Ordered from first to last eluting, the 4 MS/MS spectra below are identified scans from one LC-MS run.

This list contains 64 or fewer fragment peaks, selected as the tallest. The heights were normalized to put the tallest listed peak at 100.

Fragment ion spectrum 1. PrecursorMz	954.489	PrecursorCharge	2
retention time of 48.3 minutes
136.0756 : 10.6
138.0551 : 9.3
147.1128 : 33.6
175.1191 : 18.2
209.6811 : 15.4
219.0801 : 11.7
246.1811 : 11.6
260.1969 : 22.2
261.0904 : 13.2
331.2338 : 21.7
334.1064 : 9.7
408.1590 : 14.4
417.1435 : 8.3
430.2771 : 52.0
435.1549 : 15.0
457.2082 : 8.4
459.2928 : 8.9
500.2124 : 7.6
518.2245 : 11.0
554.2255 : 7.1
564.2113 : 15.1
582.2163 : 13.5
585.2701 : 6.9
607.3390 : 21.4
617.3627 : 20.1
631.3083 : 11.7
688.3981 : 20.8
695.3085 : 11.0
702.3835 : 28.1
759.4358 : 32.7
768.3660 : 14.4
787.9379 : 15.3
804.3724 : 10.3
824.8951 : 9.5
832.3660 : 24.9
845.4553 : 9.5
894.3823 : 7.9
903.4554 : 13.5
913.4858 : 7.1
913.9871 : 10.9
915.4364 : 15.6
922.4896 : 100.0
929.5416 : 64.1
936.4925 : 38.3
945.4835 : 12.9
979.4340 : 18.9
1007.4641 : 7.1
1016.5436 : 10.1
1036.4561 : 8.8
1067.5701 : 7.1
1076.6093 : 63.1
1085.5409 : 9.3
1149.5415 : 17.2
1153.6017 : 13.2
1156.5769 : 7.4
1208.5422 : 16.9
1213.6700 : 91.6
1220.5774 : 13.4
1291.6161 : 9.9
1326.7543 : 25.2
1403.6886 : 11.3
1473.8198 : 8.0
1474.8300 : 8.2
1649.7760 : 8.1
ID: AM(ox)DTFIHFGIAAGTQALK
Posterior probability: 99%
Modifications: oxidation on M2
Calculated monoisotopic mass: 1906.9611 Da
Intensity explained: 69%
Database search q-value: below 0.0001
Order taken from the database: A1-M2, G13-T14
Marked peaks:
136.0756 : 10.6 [none]
138.0551 : 9.3 [none]
147.1128 : 33.6 [y1]
175.1191 : 18.2 [none]
209.6811 : 15.4 [none]
219.0801 : 11.7 [b2]
246.1811 : 11.6 [none]
260.1969 : 22.2 [y2]
261.0904 : 13.2 [none]
331.2338 : 21.7 [y3]
334.1064 : 9.7 [b3]
408.1590 : 14.4 [none]
417.1435 : 8.3 [b4-H2O]
430.2771 : 52.0 [none]
435.1549 : 15.0 [b4]
457.2082 : 8.4 [none]
459.2928 : 8.9 [y4]
500.2124 : 7.6 [none]
518.2245 : 11.0 [b5-CH4SO]
554.2255 : 7.1 [none]
564.2113 : 15.1 [b5-H2O]
582.2163 : 13.5 [none]
585.2701 : 6.9 [none]
607.3390 : 21.4 [y12 2+]
617.3627 : 20.1 [y6]
631.3083 : 11.7 [b6-CH4SO]
688.3981 : 20.8 [y7]
695.3085 : 11.0 [b6]
702.3835 : 28.1 [none]
759.4358 : 32.7 [y8]
768.3660 : 14.4 [b7-CH4SO]
787.9379 : 15.3 [y15 2+]
804.3724 : 10.3 [a7]
824.8951 : 9.5 [b16 2+]
832.3660 : 24.9 [b7]
845.4553 : 9.5 [y16 2+]
894.3823 : 7.9 [none]
903.4554 : 13.5 [none]
913.4858 : 7.1 [none]
913.9871 : 10.9 [none]
915.4364 : 15.6 [b8-CH4SO]
922.4896 : 100.0 [parent-CH4SO 2+]
929.5416 : 64.1 [y10]
936.4925 : 38.3 [none]
945.4835 : 12.9 [parent-H2O 2+]
979.4340 : 18.9 [b8]
1007.4641 : 7.1 [none]
1016.5436 : 10.1 [none]
1036.4561 : 8.8 [b9]
1067.5701 : 7.1 [none]
1076.6093 : 63.1 [y11]
1085.5409 : 9.3 [b10-CH4SO]
1149.5415 : 17.2 [b10]
1153.6017 : 13.2 [none]
1156.5769 : 7.4 [b11-CH4SO]
1208.5422 : 16.9 [none]
1213.6700 : 91.6 [y12]
1220.5774 : 13.4 [b11]
1291.6161 : 9.9 [b12]
1326.7543 : 25.2 [y13]
1403.6886 : 11.3 [none]
1473.8198 : 8.0 [y14]
1474.8300 : 8.2 [y14 iso1]
1649.7760 : 8.1 [none]

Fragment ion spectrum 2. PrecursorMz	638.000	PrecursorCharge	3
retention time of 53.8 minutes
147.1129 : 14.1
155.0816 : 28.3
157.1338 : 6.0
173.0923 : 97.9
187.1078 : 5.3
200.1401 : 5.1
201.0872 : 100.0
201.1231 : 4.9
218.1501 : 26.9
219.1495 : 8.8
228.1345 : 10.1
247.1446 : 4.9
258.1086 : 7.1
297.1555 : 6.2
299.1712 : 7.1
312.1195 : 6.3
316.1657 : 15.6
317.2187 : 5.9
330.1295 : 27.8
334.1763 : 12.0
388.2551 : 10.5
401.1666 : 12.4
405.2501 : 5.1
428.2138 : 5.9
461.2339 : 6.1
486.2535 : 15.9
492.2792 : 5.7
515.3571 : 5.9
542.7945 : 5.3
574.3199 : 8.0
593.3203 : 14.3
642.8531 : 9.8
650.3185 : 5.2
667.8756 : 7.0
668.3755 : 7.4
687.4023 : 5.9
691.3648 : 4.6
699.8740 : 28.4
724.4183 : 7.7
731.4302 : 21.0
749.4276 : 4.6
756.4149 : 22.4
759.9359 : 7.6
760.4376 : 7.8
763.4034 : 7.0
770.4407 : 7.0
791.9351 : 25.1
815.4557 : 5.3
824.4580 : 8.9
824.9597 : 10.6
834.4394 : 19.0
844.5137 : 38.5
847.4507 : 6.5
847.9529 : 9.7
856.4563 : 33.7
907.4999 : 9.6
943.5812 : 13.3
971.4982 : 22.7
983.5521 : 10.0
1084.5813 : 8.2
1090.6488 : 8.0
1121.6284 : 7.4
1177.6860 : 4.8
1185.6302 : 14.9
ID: AEEALNVTLHAIM(ox)DAVAK
Posterior probability: 99%
Modifications: oxidation on M13
Calculated monoisotopic mass: 1910.9772 Da
Intensity explained: 74%
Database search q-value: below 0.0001
Order taken from the database: A1-E2, M13-D14
Marked peaks:
147.1129 : 14.1 [y1]
155.0816 : 28.3 [none]
157.1338 : 6.0 [none]
173.0923 : 97.9 [a2]
187.1078 : 5.3 [none]
200.1401 : 5.1 [y2-H2O]
201.0872 : 100.0 [b2]
201.1231 : 4.9 [y2-NH3]
218.1501 : 26.9 [y2]
219.1495 : 8.8 [none]
228.1345 : 10.1 [internal-LN]
247.1446 : 4.9 [none]
258.1086 : 7.1 [none]
297.1555 : 6.2 [none]
299.1712 : 7.1 [internal-ALN]
312.1195 : 6.3 [b3-H2O]
316.1657 : 15.6 [none]
317.2187 : 5.9 [y3]
330.1295 : 27.8 [b3]
334.1763 : 12.0 [none]
388.2551 : 10.5 [y4]
401.1666 : 12.4 [b4]
405.2501 : 5.1 [none]
428.2138 : 5.9 [internal-EALN]
461.2339 : 6.1 [none]
486.2535 : 15.9 [y9 2+]
492.2792 : 5.7 [none]
515.3571 : 5.9 [none]
542.7945 : 5.3 [y10 2+]
574.3199 : 8.0 [none]
593.3203 : 14.3 [y11 2+]
642.8531 : 9.8 [y12 2+]
650.3185 : 5.2 [y6]
667.8756 : 7.0 [y13-CH4SO 2+]
668.3755 : 7.4 [y13-CH4SO 2+ iso1]
687.4023 : 5.9 [none]
691.3648 : 4.6 [y13-NH3 2+]
699.8740 : 28.4 [y13 2+]
724.4183 : 7.7 [y14-CH4SO 2+]
731.4302 : 21.0 [none]
749.4276 : 4.6 [none]
756.4149 : 22.4 [y14 2+]
759.9359 : 7.6 [y15-CH4SO 2+]
760.4376 : 7.8 [y15-CH4SO 2+ iso1]
763.4034 : 7.0 [y7]
770.4407 : 7.0 [y8-CH4SO]
791.9351 : 25.1 [y15 2+]
815.4557 : 5.3 [none]
824.4580 : 8.9 [y16-CH4SO 2+]
824.9597 : 10.6 [y16-CH4SO 2+ iso1]
834.4394 : 19.0 [y8]
844.5137 : 38.5 [none]
847.4507 : 6.5 [y16-H2O 2+]
847.9529 : 9.7 [y16-H2O 2+ iso1]
856.4563 : 33.7 [y16 2+]
907.4999 : 9.6 [y9-CH4SO]
943.5812 : 13.3 [none]
971.4982 : 22.7 [y9]
983.5521 : 10.0 [none]
1084.5813 : 8.2 [y10]
1090.6488 : 8.0 [none]
1121.6284 : 7.4 [y11-CH4SO]
1177.6860 : 4.8 [none]
1185.6302 : 14.9 [y11]

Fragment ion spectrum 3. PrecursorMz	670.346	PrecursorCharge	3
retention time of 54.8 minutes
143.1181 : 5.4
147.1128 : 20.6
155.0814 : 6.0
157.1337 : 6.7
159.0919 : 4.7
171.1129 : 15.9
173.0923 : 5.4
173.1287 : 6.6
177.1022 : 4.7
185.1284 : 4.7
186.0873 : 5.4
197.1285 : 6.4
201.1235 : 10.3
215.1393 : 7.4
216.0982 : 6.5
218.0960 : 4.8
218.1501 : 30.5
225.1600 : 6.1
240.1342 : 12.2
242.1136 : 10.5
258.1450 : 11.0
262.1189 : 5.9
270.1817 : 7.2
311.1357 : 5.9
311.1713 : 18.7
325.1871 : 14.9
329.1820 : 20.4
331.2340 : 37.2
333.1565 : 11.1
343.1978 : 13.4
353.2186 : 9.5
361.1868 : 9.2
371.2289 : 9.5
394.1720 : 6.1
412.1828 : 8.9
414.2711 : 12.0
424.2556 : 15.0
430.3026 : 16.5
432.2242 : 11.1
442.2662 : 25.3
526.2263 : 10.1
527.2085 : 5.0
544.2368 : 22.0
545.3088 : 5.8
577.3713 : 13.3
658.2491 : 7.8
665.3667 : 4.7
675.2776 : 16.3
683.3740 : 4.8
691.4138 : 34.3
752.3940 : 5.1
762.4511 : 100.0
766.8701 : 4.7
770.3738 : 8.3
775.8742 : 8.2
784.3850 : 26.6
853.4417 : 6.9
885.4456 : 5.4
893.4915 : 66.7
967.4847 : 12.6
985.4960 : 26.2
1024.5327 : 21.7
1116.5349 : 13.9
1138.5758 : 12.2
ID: IGVTAPGSSTNMMANFVLAK
Posterior probability: 99%
Modifications: none
Calculated monoisotopic mass: 2008.0122 Da
Intensity explained: 81%
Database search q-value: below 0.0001
Order taken from the database: I1-G2, P6-S8, S9-T10
Marked peaks:
143.1181 : 5.4 [a2]
147.1128 : 20.6 [y1]
155.0814 : 6.0 [internal-PG]
157.1337 : 6.7 [internal-LA-CO]
159.0919 : 4.7 [none]
171.1129 : 15.9 [b2]
173.0923 : 5.4 [internal-TA]
173.1287 : 6.6 [none]
177.1022 : 4.7 [none]
185.1284 : 4.7 [internal-LA]
186.0873 : 5.4 [internal-AN]
197.1285 : 6.4 [none]
201.1235 : 10.3 [y2-NH3]
215.1393 : 7.4 [none]
216.0982 : 6.5 [internal-TN]
218.0960 : 4.8 [none]
218.1501 : 30.5 [y2]
225.1600 : 6.1 [none]
240.1342 : 12.2 [internal-GVT-H2O]
242.1136 : 10.5 [internal-PGS]
258.1450 : 11.0 [internal-GVT]
262.1189 : 5.9 [internal-NF]
270.1817 : 7.2 [b3]
311.1357 : 5.9 [none]
311.1713 : 18.7 [none]
325.1871 : 14.9 [none]
329.1820 : 20.4 [internal-GVTA]
331.2340 : 37.2 [y3]
333.1565 : 11.1 [internal-ANF]
343.1978 : 13.4 [none]
353.2186 : 9.5 [b4-H2O]
361.1868 : 9.2 [internal-NFV]
371.2289 : 9.5 [b4]
394.1720 : 6.1 [none]
412.1828 : 8.9 [none]
414.2711 : 12.0 [a5]
424.2556 : 15.0 [b5-H2O]
430.3026 : 16.5 [y4]
432.2242 : 11.1 [internal-ANFV]
442.2662 : 25.3 [b5]
526.2263 : 10.1 [none]
527.2085 : 5.0 [none]
544.2368 : 22.0 [internal-PGSSTN]
545.3088 : 5.8 [none]
577.3713 : 13.3 [y5]
658.2491 : 7.8 [none]
665.3667 : 4.7 [b8-H2O]
675.2776 : 16.3 [none]
683.3740 : 4.8 [b8]
691.4138 : 34.3 [y6]
752.3940 : 5.1 [b9-H2O]
762.4511 : 100.0 [y7]
766.8701 : 4.7 [none]
770.3738 : 8.3 [none]
775.8742 : 8.2 [y15-NH3 2+]
784.3850 : 26.6 [y15 2+]
853.4417 : 6.9 [b10-H2O]
885.4456 : 5.4 [none]
893.4915 : 66.7 [y8]
967.4847 : 12.6 [b11-H2O]
985.4960 : 26.2 [b11]
1024.5327 : 21.7 [y9]
1116.5349 : 13.9 [b12]
1138.5758 : 12.2 [y10]

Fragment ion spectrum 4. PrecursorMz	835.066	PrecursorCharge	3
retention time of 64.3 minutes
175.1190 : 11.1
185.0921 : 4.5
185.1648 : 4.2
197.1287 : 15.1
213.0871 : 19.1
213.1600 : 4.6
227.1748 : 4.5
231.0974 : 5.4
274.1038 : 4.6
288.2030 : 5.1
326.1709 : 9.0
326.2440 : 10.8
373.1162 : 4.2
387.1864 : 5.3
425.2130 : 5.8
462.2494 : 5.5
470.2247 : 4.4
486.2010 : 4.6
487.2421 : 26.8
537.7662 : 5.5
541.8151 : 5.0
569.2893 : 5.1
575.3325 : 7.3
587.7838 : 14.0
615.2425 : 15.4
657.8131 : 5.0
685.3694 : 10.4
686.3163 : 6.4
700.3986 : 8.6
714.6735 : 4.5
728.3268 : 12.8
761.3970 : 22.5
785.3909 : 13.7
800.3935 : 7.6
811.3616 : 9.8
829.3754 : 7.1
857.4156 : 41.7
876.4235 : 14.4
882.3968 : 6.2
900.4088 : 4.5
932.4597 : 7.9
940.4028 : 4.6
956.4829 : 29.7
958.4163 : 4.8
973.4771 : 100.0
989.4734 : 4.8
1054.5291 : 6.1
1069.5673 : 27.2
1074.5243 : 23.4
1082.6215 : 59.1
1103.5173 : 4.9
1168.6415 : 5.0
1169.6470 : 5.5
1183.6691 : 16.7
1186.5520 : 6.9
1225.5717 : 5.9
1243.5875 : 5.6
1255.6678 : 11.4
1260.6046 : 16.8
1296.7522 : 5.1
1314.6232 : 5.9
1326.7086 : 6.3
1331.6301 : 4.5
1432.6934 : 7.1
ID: ETLPDC(cam)LEITAWTPDGEIMGVR
Posterior probability: 99%
Modifications: carbamidomethylation on C6
Calculated monoisotopic mass: 2502.1771 Da
Intensity explained: 48%
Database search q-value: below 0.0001
Order taken from the database: E1-T2, L3-L7, G16-E17, M19-V21
Marked peaks:
175.1190 : 11.1 [y1]
185.0921 : 4.5 [none]
185.1648 : 4.2 [none]
197.1287 : 15.1 [none]
213.0871 : 19.1 [b2-H2O]
213.1600 : 4.6 [none]
227.1748 : 4.5 [none]
231.0974 : 5.4 [b2]
274.1038 : 4.6 [none]
288.2030 : 5.1 [none]
326.1709 : 9.0 [b3-H2O]
326.2440 : 10.8 [none]
373.1162 : 4.2 [internal-PDC(cam)]
387.1864 : 5.3 [none]
425.2130 : 5.8 [none]
462.2494 : 5.5 [y4]
470.2247 : 4.4 [none]
486.2010 : 4.6 [internal-LPDC(cam)]
487.2421 : 26.8 [y9 2+]
537.7662 : 5.5 [y10 2+]
541.8151 : 5.0 [none]
569.2893 : 5.1 [none]
575.3325 : 7.3 [y5]
587.7838 : 14.0 [none]
615.2425 : 15.4 [internal-PDC(cam)LE]
657.8131 : 5.0 [y12-NH3 2+]
685.3694 : 10.4 [none]
686.3163 : 6.4 [none]
700.3986 : 8.6 [none]
714.6735 : 4.5 [none]
728.3268 : 12.8 [internal-PDC(cam)LEI]
761.3970 : 22.5 [y7]
785.3909 : 13.7 [none]
800.3935 : 7.6 [none]
811.3616 : 9.8 [b7-H2O]
829.3754 : 7.1 [b7]
857.4156 : 41.7 [none]
876.4235 : 14.4 [y8]
882.3968 : 6.2 [none]
900.4088 : 4.5 [none]
932.4597 : 7.9 [none]
940.4028 : 4.6 [b8-H2O]
956.4829 : 29.7 [none]
958.4163 : 4.8 [b8]
973.4771 : 100.0 [y9]
989.4734 : 4.8 [none]
1054.5291 : 6.1 [none]
1069.5673 : 27.2 [none]
1074.5243 : 23.4 [y10]
1082.6215 : 59.1 [none]
1103.5173 : 4.9 [none]
1168.6415 : 5.0 [none]
1169.6470 : 5.5 [none]
1183.6691 : 16.7 [none]
1186.5520 : 6.9 [none]
1225.5717 : 5.9 [b11-H2O]
1243.5875 : 5.6 [b11]
1255.6678 : 11.4 [none]
1260.6046 : 16.8 [y11]
1296.7522 : 5.1 [none]
1314.6232 : 5.9 [y12-NH3]
1326.7086 : 6.3 [none]
1331.6301 : 4.5 [y12]
1432.6934 : 7.1 [y13]

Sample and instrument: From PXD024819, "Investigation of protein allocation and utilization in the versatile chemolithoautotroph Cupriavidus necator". The analysed material came from Cupriavidus necator H16. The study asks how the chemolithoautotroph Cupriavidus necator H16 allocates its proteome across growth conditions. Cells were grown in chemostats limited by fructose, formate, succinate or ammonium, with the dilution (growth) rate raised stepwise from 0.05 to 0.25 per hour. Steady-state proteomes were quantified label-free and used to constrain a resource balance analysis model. The sample: strain: H16 (DSM 428); genome: GCA_000009285.2; material: whole cells; setting: chemostat steady state; medium: minimal medium, ammonium limitation (fructose carbon source); dilution rate: 0.20 per hour. Protein digestion was performed with trypsin. MS2 spectra: HCD, acquired on Q Exactive HF.